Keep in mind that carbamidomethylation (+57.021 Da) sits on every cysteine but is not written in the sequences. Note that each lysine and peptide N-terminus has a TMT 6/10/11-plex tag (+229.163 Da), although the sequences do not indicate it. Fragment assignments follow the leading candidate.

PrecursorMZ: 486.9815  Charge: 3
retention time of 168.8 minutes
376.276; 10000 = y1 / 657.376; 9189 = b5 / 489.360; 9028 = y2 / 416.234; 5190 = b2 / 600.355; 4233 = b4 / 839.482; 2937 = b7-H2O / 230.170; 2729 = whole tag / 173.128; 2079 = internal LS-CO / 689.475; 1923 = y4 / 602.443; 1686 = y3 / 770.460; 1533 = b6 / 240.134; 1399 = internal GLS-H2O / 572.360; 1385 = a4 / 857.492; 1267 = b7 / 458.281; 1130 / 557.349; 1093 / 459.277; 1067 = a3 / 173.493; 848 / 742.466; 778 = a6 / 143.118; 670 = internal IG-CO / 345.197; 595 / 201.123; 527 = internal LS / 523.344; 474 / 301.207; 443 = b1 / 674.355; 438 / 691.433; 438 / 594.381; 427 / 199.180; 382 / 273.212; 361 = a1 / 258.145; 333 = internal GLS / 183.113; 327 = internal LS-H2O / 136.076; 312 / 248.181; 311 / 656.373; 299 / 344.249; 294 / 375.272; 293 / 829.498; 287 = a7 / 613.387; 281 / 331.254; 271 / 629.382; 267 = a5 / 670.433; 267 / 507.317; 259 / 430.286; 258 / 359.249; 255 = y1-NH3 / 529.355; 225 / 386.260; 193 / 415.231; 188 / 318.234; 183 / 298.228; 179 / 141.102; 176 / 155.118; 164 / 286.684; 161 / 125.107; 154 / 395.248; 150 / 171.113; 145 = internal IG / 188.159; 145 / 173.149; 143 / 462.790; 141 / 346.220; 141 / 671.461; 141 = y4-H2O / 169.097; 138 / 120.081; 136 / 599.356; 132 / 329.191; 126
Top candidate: ADAIGLSLIK (0.99)
Mods: only the fixed ones | Molecular formula: C61[13C]8H121N13[15N]2O18 | Theoretical neutral mass: 1457.9223 Da | Precursor error: +0.2 ppm | Share of listed intensity explained: 84%

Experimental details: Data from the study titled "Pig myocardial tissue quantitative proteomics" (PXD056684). Organism(s): Sus scrofa domesticus. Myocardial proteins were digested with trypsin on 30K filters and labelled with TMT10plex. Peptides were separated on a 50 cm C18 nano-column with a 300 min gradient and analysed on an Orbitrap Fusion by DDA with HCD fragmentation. Sample conditions: strain: Large White; material: myocardial tissue. Proteins were digested with trypsin. Acquisition details: instrument Orbitrap Fusion, fragmentation HCD.